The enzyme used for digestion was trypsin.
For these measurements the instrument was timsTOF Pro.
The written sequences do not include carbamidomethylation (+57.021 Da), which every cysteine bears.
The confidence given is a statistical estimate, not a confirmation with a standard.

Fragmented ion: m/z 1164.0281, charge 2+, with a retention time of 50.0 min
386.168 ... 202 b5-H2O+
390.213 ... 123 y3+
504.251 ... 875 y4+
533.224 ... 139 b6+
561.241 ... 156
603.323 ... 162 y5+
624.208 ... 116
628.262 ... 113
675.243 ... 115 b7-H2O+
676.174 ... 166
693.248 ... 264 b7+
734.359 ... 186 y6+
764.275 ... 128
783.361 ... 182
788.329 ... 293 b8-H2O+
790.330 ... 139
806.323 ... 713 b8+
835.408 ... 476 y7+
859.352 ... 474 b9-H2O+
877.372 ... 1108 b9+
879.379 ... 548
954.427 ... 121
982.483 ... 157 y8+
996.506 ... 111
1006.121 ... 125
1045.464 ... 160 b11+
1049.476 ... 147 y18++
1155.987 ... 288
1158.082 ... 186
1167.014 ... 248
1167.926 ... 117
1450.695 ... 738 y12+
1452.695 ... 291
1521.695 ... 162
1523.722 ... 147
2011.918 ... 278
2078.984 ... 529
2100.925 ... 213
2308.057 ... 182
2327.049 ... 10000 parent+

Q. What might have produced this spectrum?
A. SAASSECLAPANWFTMVNNTR
Conf.: 99%

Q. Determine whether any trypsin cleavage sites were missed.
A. No missed cleavages.